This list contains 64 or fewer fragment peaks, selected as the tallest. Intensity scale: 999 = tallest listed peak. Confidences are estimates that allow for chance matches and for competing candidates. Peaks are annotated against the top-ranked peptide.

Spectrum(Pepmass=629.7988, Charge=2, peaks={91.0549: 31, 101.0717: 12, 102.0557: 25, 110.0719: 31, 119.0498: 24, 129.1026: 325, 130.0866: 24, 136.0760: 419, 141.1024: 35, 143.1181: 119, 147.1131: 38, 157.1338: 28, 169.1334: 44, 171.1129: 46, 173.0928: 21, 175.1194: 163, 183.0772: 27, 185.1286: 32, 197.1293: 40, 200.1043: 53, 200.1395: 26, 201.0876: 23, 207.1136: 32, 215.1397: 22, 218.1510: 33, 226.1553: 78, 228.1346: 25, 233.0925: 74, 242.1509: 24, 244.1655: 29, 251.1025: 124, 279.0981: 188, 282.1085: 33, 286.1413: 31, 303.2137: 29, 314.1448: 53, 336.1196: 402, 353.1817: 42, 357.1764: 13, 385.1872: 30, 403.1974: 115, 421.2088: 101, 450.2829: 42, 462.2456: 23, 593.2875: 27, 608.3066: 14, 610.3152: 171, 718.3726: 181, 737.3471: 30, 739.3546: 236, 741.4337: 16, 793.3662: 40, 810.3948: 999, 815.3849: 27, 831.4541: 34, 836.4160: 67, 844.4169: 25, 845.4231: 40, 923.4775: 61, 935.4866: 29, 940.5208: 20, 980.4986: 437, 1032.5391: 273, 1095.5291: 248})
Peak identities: 175.1194 is y1, 303.2137 is y2, 450.2829 is y3, 610.3152 is y4, 739.3546 is y5, 810.3948 is y6, 923.4775 is y7, 462.2456 is y7(2+), 980.4986 is y8, 1095.5291 is y9, 279.0981 is b2, 336.1196 is b3, 593.2875 is y4-NH3, 793.3662 is y6-NH3, 251.1025 is a2, 143.1181 is int. GI-CO, 157.1338 is int. IA-CO, 171.1129 is int. GI, 173.0928 is int. AE-CO, 183.0772 is int. AE-H2O, 185.1286 is int. IA, 201.0876 is int. AE, 242.1509 is int. GIA, 286.1413 is int. DGI, 357.1764 is int. DGIA, 102.0557 is immonium E, 136.0760 is immonium Y
Candidates:
- YDGIAEC[Carbamidomethyl]FKR	0.99
Elemental formula: C55H83N15O17S; Calculated mass: 1257.5812 Da; Mass error: +1.5 ppm; Bond coverage: 9 of 9; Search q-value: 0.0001; Source protein: ADP/ATP translocase (BJF96_g4084, A0A2J8CXR0); Position in protein: 58-67; Organism: Verticillium dahliae; Precursor neutral mass: 1257.583 Da

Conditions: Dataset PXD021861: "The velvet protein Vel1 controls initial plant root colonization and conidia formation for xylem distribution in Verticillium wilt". organism=Verticillium dahliae JR2. Experimental condition: strain: JR2; material: mycelium; medium: potato dextrose medium; time: 72 h growth; extract: GFP-Trap affinity pull-down. Proteolysis: trypsin. Run on Q Exactive HF. Multiply charged fragments may be listed at their singly charged m/z, since the data were charge-deconvoluted.